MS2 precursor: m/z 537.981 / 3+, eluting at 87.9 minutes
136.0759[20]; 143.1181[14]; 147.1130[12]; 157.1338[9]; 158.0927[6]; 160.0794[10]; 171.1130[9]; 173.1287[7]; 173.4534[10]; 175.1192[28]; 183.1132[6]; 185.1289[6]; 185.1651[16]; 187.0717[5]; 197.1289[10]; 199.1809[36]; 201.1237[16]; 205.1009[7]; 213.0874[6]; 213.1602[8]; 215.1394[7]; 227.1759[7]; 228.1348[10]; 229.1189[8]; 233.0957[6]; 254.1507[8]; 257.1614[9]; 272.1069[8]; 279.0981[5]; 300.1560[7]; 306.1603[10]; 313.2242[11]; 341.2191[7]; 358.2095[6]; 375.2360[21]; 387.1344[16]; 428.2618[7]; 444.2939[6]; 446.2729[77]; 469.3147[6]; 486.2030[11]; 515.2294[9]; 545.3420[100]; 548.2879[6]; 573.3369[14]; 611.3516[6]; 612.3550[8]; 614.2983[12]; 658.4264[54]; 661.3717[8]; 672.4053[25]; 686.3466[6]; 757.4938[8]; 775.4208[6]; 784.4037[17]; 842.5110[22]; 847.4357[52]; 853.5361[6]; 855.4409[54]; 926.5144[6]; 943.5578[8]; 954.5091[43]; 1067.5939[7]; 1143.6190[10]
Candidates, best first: {"LGGLKPDCAVIVATVR": "tentative, 50%", "LGGIKPDCAVIVATVR": "tentative, 50%"}
These differ only by I and L, which have the same mass.
Precursor neutral mass: 1610.921 Da
Peak assignments for the leading candidate: 143.1181 is a2+ | 158.0927 is y1-NH3+ | 171.1130 is b2+ | 173.1287 is internal TV-CO | 175.1192 is y1+ | 183.1132 is internal TV-H2O | 185.1651 is internal VI-CO | 201.1237 is internal TV | 213.0874 is internal PD | 213.1602 is internal VI | 228.1348 is b3+ | 257.1614 is y2-NH3+ | 313.2242 is a4+ | 341.2191 is b4+ | 358.2095 is y3-NH3+ | 375.2360 is y3+ | 387.1344 is internal PDCA | 428.2618 is y4-H2O+ | 446.2729 is y4+ | 469.3147 is b5+ | 486.2030 is internal PDCAV | 545.3420 is y5+ | 658.4264 is y6+ | 757.4938 is y7+ | 784.4037 is b8+ | 855.4409 is b9+ | 926.5144 is a10+ | 954.5091 is b10+ | 1067.5939 is b11+ | 1143.6190 is y11+

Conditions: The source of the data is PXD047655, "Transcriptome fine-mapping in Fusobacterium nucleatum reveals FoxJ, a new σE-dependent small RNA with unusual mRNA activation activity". The analysed material came from Fusobacterium nucleatum subsp. nucleatum ATCC 23726. Sample conditions: strain: ATCC 23726; material: cells; genome: NZ_CP028109.1. Cleavage enzyme: trypsin. MS instrument: Orbitrap Fusion | fragmentation: HCD.